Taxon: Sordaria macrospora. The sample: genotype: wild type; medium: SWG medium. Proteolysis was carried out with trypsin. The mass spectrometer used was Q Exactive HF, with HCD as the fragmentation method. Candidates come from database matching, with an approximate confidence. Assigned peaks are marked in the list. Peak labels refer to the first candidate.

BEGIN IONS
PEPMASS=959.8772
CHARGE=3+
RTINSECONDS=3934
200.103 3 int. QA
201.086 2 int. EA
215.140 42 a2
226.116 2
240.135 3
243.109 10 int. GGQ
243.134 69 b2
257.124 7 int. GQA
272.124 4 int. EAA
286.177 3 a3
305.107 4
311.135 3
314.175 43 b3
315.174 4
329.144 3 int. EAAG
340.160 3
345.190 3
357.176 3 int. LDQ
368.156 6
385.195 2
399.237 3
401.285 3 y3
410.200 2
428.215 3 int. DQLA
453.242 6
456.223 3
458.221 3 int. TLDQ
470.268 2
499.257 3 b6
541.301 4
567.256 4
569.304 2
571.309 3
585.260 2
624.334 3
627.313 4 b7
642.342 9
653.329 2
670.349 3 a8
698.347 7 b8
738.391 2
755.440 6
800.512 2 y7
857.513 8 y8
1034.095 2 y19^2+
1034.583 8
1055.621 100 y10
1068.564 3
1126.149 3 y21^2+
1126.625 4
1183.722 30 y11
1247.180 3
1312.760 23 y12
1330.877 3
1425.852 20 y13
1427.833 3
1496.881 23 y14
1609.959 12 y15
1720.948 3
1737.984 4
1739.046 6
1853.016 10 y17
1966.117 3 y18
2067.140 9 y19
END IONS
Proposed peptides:
1. IEAAGGQAITLDQLALEKPTGANTLLLR	99%
PTMs: none
Molecular formula: C126H217N35O41
Calculated mass: 2876.5971 Da
Explained intensity: 79%
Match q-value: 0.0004
Organism: Sordaria macrospora